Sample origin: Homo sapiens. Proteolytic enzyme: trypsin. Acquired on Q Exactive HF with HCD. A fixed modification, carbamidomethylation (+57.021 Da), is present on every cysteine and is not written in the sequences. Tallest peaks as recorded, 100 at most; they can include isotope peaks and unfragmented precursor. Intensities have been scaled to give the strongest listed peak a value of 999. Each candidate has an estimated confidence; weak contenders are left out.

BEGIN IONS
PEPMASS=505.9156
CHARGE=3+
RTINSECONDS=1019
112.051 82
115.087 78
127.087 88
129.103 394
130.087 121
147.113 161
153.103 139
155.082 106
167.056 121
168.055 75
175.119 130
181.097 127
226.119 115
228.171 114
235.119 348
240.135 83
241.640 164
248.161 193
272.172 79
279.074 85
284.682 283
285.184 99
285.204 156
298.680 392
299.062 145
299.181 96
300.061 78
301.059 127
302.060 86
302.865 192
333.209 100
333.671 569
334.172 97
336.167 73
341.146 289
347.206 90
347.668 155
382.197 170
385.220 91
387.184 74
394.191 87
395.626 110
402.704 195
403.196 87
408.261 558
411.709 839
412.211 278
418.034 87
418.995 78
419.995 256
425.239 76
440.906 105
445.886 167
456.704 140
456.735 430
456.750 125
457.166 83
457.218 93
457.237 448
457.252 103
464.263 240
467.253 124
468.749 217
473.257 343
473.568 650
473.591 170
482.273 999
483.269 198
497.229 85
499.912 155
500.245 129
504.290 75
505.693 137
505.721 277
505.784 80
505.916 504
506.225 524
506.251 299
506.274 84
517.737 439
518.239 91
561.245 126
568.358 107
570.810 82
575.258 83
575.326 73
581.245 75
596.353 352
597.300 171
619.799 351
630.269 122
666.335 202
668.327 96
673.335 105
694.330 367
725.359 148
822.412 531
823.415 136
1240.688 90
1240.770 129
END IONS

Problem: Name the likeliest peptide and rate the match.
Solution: RKS[Phospho]ELPQDPHTK
How sure: high, 99%
Runners-up: none found

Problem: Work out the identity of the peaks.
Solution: y4 482.273, y7 2+ 411.709, y7 822.412, precursor 3+ 505.916, b8 2+ 517.737, y1-H2O 129.103, b5-H3PO4 2+ 298.680, b5 694.330, b5-H3PO4 596.353, internal-PH 235.119, precursor-H3PO4 3+ 473.257, precursor 3+ 13C 506.251, internal-PQD 341.146, y7 2+ 13C 412.211, y4-H2O 464.263, b8-H3PO4 2+ 468.749, a5 666.335, b4-H3PO4 483.269, y7-H2O 2+ 402.704, y2 248.161, y5 597.300, precursor-H3PO4 3+ 13C 473.591, y4 2+ 241.640, y1 147.113, b2 285.204, b5 2+ 347.668, precursor-H2O 3+ 499.912, y6 725.359, y7 13C 823.415, precursor-H2O 3+ 13C 500.245, y1-NH3 130.087, internal-PQ 226.119, b5-H3PO4 2+ 13C 299.181, b8 2+ 13C 518.239, y3 385.220, b6-H3PO4 2+ 347.206, y7-NH3 2+ 403.196, internal-PQDPH 575.258, b4 581.245, internal-PHT 336.167